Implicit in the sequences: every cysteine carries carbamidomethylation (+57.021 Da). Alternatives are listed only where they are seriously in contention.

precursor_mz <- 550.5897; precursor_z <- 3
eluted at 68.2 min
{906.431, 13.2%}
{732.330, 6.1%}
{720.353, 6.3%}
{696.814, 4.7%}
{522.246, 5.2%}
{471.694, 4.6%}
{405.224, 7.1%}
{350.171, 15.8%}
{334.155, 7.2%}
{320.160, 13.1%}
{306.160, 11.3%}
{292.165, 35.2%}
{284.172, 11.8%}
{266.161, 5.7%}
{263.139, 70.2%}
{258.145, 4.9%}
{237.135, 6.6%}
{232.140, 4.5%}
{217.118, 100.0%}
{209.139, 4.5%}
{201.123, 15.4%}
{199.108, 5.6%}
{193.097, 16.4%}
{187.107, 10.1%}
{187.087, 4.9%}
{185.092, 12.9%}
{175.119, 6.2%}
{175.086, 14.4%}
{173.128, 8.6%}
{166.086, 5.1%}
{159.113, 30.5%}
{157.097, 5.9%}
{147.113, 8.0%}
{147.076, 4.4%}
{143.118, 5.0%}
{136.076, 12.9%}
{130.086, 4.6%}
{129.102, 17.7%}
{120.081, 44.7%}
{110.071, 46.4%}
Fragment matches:
- y1, 175.12
- y6, 720.35
- y7, 906.43
- y8²⁺, 522.25
- y11²⁺, 696.81
- y12²⁺, 732.33
- b2, 187.11
- b3, 258.15
- a2, 159.11
- imm H, 110.07
- imm Y, 136.08
Possible sequences:
  SVAYGEHWEDLTSR (90%)
PTMs: none
Mass error: -0.5 ppm
Source protein: V-type proton ATPase subunit S1 (ATP6AP1, P40682)
Residues: 273-286
Measured neutral mass: 1648.747 Da
Specificity: one end was not made by the enzyme
Stretches of unproven order: S1-V2, Y4-E6, E9-S13

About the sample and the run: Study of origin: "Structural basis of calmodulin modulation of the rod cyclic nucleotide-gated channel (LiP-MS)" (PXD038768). The origin of the sample is Bos taurus. The sample: material: rod outer segment membranes. The protein sample was treated with trypsin for digestion. Run on Orbitrap Exploris 480, fragmented with HCD.